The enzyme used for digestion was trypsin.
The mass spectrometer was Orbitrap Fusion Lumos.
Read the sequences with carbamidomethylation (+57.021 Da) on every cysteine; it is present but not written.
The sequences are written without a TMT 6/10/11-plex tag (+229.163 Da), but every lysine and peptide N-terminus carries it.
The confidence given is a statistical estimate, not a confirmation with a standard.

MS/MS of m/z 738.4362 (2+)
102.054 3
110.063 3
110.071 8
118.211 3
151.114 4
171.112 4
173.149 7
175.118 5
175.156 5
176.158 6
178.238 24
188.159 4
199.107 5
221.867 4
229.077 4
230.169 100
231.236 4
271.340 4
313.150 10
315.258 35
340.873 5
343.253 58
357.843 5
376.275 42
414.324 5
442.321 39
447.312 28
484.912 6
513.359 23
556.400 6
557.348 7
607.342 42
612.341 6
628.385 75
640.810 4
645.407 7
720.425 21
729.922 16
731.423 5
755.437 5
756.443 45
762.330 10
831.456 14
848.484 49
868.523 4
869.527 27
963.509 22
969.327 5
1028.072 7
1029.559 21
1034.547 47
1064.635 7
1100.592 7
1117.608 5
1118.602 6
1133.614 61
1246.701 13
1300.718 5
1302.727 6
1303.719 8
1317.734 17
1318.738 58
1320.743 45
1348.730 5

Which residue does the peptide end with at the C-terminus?
Lysine, K.

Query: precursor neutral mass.
1474.858 Da [(m/z − 1.00728) × 2].

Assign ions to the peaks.
376.275: y1 +K; 447.312: y2 +A; 607.342: y3 +C; 720.425: y4 +L; 848.484: y5 +Q; 963.509: y6 +D; 1034.547: y7 +A; 1133.614: y8 +V; 343.253: b1 +I; 442.321: b2 +V; 513.359: b3 +A; 628.385: b4 +D; 756.443: b5 +Q; 869.527: b6 +L; 1029.559: b7 +C; 1100.592: b8 +A; 831.456: y5-NH3; 315.258: a1; 414.324: a2; 729.922: precursor-NH3++; 171.112: int(VA); 230.169: whole tag

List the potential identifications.
IVADQLCAK 0.99